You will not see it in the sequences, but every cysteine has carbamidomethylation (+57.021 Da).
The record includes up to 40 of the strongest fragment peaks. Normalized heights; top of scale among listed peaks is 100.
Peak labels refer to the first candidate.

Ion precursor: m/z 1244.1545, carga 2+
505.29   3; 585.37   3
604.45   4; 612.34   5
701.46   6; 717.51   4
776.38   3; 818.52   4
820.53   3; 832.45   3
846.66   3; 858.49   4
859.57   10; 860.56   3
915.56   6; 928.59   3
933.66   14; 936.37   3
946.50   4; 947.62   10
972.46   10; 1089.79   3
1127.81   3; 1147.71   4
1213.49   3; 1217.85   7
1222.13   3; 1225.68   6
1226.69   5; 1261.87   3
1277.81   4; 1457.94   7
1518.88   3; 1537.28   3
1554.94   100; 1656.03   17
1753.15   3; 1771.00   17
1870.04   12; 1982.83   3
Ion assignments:
b4: 505.29
b6: 717.51
b7: 832.45
y7: 846.66
b8-18: 915.56
b8: 933.66
y8: 947.62
b10: 1127.81
y10: 1147.71
y11: 1261.87
y13: 1457.94
y14: 1554.94
y15: 1656.03
y16-18: 1753.15
y16: 1771.00
y17: 1870.04
Rank 1: YDIIIVDTPPVNTVTDAQLYAR[+10.0083]
Match probability: 99%
Elemental formula: C106[13C]6H177N23[15N]4O36
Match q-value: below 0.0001
Protein: non-specific protein-tyrosine kinase (capB, A0A0H3K5M2)
Organism: Staphylococcus aureus
Order not fixed by the main ion series: Y1-I4, T13-V14, D16-R22

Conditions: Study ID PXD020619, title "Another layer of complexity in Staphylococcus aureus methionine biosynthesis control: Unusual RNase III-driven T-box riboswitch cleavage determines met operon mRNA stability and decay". Taxon: Staphylococcus aureus subsp. aureus str. Newman. Proteolytic enzyme: trypsin. Fragment ions were generated by CID. Low-resolution MS/MS; allow 0.5 m/z on fragment masses.